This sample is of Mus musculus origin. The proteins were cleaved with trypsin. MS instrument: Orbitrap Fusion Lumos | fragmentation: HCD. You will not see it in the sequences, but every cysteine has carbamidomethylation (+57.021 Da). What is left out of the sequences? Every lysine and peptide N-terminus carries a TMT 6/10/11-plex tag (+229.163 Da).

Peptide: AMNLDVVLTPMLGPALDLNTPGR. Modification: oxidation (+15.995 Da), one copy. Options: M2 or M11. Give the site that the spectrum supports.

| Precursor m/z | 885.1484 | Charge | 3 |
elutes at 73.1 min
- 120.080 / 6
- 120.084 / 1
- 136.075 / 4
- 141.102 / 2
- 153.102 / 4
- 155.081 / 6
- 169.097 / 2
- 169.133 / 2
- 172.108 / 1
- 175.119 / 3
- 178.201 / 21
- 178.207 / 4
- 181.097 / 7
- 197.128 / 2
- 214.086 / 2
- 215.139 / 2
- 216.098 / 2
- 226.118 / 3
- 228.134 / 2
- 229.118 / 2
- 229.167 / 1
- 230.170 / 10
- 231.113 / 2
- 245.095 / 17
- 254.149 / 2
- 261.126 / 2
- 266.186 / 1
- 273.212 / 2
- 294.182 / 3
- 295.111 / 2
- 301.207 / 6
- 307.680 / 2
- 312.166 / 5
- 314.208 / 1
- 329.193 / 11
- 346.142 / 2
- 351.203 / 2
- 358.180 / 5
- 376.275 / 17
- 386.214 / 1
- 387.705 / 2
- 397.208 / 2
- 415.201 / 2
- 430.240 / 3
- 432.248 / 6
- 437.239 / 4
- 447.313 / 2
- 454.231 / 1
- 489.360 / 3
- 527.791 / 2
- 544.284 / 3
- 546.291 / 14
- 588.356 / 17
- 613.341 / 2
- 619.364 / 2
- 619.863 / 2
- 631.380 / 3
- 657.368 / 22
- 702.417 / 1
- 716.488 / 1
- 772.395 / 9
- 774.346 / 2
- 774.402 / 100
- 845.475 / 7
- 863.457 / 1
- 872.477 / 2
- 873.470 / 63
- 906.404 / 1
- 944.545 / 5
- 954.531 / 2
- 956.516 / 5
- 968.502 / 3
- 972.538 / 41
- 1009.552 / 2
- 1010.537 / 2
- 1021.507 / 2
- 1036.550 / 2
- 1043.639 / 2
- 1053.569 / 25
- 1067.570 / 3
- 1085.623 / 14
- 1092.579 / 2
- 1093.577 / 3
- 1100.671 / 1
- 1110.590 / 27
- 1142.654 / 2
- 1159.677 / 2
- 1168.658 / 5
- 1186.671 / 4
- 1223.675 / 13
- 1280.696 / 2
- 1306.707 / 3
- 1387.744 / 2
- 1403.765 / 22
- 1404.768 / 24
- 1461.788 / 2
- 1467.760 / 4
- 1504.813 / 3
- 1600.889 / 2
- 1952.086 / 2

It is on M11, making the peptide AMNLDVVLTPM[Oxidation]LGPALDLNTPGR. Fits M11, not M2: b5 at 774.402, b6 at 873.470 and b7 at 972.538.

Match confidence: very high, 99%
Fragment ions:
mz,ion
141.10,int PA-CO
155.08,int GP
169.10,int PA
175.12,y1
197.13,int LT-H2O
215.14,int LT
216.10,int NT
226.12,int GPA
228.13,int NL
229.12,int LD
230.17,intact tag
245.10,int PM[Oxidation]
261.13,int M[Oxidation]L
273.21,a1
301.21,b1
312.17,y3-NH3
314.21,int VLT
329.19,y3
346.14,int TPM[Oxidation]
358.18,int PM[Oxidation]L
397.21,int PALD
415.20,int PM[Oxidation]LG
430.24,y4
432.25,b2
544.28,y5
546.29,b3
657.37,y6
772.40,y7
774.40,b5
845.48,a6
873.47,b6
944.55,a7
954.53,b7-H2O
956.52,y9
972.54,b7
1036.55,y10-NH3
1053.57,y10
1085.62,b8
1092.58,y11-H2O
1110.59,y11
1168.66,b9-H2O
1186.67,b9
1223.68,y12
1306.71,y13-CH4SO
1403.77,y14-CH4SO
1404.77,y14-CH4SO M+1
1467.76,y14
1504.81,y15-CH4SO